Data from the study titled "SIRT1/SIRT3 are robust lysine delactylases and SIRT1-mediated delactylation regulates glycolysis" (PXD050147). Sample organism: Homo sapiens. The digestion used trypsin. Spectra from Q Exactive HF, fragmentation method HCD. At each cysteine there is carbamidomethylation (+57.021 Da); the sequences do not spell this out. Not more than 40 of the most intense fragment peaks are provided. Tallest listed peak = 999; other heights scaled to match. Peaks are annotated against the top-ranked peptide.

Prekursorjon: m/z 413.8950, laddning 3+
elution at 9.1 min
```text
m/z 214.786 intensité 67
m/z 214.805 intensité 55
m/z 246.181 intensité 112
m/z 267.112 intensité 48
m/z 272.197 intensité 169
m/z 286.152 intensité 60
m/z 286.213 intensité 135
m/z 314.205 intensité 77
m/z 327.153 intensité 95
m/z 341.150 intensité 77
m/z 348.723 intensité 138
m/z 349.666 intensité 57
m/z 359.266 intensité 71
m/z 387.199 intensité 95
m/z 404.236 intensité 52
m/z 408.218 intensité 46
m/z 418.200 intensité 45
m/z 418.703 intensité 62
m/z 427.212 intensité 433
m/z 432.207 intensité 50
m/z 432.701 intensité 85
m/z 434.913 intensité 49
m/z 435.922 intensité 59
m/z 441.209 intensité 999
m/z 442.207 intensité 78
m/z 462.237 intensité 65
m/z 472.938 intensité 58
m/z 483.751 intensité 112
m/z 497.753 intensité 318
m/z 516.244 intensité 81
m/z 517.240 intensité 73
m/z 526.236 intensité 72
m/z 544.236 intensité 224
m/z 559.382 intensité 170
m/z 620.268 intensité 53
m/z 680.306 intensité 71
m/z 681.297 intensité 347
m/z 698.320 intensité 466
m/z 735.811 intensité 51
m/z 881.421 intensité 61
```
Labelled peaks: 246.18 [y2] | 359.27 [y3] | 559.38 [y4] | 348.72 [y5^2] | 286.15 [b2] | 544.24 [b4] | 681.30 [b5] | 341.15 [b5^2] | 881.42 [b6] | 441.21 [b6^2] | 497.75 [b7^2] | 404.24 [y6-H2O^2] | 432.21 [b6-H2O^2] | 432.70 [b6-NH3^2] | 387.20 [a3] | 516.24 [a4] | 408.22 [precursor-NH3^3] | 286.21 [internal K(+72.02)L-CO] | 314.21 [internal K(+72.02)L]
Assignment: REEEHK(+72.02)LVK [likely, 75%]